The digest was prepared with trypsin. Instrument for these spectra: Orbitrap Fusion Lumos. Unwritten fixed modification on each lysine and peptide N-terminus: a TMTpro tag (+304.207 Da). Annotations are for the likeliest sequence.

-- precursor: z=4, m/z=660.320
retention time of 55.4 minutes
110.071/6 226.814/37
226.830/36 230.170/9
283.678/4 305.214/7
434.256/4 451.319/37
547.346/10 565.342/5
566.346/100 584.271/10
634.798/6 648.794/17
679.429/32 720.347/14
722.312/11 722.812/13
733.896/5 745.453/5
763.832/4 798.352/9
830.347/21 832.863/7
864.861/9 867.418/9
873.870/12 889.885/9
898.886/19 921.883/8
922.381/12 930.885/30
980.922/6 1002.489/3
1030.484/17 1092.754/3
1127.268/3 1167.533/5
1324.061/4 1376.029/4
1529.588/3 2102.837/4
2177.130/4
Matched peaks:
* 451.319 = y1 +K
* 566.346 = y2 +D
* 283.678 = y2 2+
* 679.429 = y3 +I
* 434.256 = b1 +E
* 720.347 = b4 +GND
* 867.418 = b5 +F
* 1030.484 = b6 +Y
* 1167.533 = b7 +H
* 584.271 = b7 2+
* 648.794 = b8 2+ +E
* 722.312 = b9 2+ +M(+15.99)
* 830.347 = b11 2+ +TD
* 873.870 = b12 2+ +S
* 930.885 = b13 2+ +N
* 763.832 = b10-H2O 2+
* 864.861 = b12-H2O 2+
* 921.883 = b13-H2O 2+
* 922.381 = b13-NH3 2+
* 1002.489 = a6
* 110.071 = immonium H
* 305.214 = cleaved tag
* 722.812 = b9 2+ iso1
Best candidate: EGNDFYHEM(+15.99)TDSNVIDK
Confidence in the match: 0.99
Other possibilities: nothing close
Elemental formula: C101[13C]14H174N24[15N]4O40S
Theoretical neutral mass: 2637.2514 Da
Explained intensity: 67%
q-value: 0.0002
Order not shown by the fragments: G2-D4, T10-D11